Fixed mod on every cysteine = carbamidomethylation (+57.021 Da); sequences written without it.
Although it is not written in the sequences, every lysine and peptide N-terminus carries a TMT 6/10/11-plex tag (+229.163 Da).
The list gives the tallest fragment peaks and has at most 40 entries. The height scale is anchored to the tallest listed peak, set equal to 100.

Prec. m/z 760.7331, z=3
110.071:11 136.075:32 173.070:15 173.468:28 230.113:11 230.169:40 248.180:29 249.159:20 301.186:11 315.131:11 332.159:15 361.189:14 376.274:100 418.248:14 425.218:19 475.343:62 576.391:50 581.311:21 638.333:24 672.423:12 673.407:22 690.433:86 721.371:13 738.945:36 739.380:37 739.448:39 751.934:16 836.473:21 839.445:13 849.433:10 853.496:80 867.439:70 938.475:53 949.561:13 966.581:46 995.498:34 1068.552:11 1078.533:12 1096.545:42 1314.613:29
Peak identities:
- y1, 376.274
- y2, 475.343
- y3, 576.391
- y4, 690.433
- y5, 853.496
- y6, 966.581
- b2, 418.248
- b3, 581.311
- b4, 638.333
- b5, 739.380
- b6, 867.439
- b7, 938.475
- b8, 995.498
- b9, 1096.545
- b10, 1314.613
- y4-H2O, 672.423
- y4-NH3, 673.407
- y5-NH3, 836.473
- y6-NH3, 949.561
- b5-H2O, 721.371
- b6-H2O, 849.433
- b9-H2O, 1078.533
- a6, 839.445
- a9, 1068.552
- internal-TQ, 230.113
- internal-W(diox)L, 332.159
- imm(Y), 136.075
- cleaved tag, 230.169
Possible identities:
1. STYGTQAGTW(diox)LYNTVK (high)
Cleavages seen: 14 of 15; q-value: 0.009; From protein: Peptide hydrolase (CTHT_0046490, G0S9N1); Location: 135-150; Taxon: Chaetomium thermophilum; Neutral mass: 2279.177 Da; Order taken from the database: S1-T2

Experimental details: Sampled organism(s): Thermochaetoides thermophila. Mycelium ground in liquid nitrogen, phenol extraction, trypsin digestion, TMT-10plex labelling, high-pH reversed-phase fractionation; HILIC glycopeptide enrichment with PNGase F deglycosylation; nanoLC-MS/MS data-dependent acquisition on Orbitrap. Conditions of this sample: strain: CGMCC 3.17990; material: mycelium; medium: CCM medium; time: 3 days growth; temperature: 30, 50 and 55 °C mixed in one TMT set; fraction: 18. Protein cleavage by trypsin. Data were collected with HCD fragmentation on Q Exactive Plus.